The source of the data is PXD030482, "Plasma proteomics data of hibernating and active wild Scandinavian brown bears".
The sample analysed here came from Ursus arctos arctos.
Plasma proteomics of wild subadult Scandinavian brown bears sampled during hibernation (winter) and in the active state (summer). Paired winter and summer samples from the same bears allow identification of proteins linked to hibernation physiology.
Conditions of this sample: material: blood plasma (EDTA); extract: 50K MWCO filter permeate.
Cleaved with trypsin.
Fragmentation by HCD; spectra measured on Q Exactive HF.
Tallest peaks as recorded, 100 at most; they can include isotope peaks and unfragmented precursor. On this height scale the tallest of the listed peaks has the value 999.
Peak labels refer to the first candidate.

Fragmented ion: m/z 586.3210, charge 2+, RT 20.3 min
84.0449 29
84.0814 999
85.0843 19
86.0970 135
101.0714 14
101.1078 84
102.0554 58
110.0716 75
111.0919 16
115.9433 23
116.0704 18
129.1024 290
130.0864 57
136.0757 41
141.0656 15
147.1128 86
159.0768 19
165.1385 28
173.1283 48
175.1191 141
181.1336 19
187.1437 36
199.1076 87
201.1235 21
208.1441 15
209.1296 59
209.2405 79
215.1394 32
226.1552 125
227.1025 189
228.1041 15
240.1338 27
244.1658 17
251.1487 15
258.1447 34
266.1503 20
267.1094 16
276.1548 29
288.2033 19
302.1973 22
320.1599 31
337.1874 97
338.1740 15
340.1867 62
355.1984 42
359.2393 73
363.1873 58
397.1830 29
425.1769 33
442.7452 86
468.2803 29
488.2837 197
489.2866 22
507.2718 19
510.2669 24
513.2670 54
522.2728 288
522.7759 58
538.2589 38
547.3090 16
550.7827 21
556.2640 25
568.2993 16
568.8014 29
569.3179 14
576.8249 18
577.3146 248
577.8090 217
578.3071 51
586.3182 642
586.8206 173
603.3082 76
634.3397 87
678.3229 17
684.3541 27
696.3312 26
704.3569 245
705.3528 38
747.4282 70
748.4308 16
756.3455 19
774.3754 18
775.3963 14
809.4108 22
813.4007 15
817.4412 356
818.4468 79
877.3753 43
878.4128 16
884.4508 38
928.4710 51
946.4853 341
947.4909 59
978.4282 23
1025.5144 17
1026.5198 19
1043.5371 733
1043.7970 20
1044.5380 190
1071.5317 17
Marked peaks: 175.1191 = y1 | 288.2033 = y2 | 359.2393 = y3 | 488.2837 = y4 | 603.3082 = y5 | 704.3569 = y6 | 817.4412 = y7 | 946.4853 = y8 | 1043.5371 = y9 | 522.2728 = y9++ | 226.1552 = b2 | 355.1984 = b3 | 468.2803 = b4 | 684.3541 = b6 | 813.4007 = b7 | 928.4710 = y8-H2O | 1026.5198 = y9-NH3 | 513.2670 = y9-H2O++ | 208.1441 = b2-H2O | 209.1296 = b2-NH3 | 337.1874 = b3-H2O | 338.1740 = b3-NH3 | 101.1078 = a1 | 577.3146 = precursor-H2O++ | 577.8090 = precursor-NH3++ | 586.3182 = precursor++ | 187.1437 = internal LT-CO | 199.1076 = internal PE-CO | 215.1394 = internal LT | 227.1025 = internal PE | 340.1867 = internal PEL | 556.2640 = internal PELTD | 84.0449 = immonium E-H2O | 84.0814 = immonium K-NH3 | 86.0970 = immonium L/I | 102.0554 = immonium E | 85.0843 = immonium K-NH3 isotope | 228.1041 = internal PE isotope | 489.2866 = y4 isotope | 522.7759 = y9++ isotope | 578.3071 = precursor-NH3++ isotope | 586.8206 = precursor++ isotope | 818.4468 = y7 isotope | 947.4909 = y8 isotope | 1044.5380 = y9 isotope
Plausible peptides: {"KPELTDEALR": "99%"}
Mass error: +2.6 ppm; Bond coverage: 9 of 9; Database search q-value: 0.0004; Precursor neutral mass: 1170.627 Da; Residues the ladder does not order: none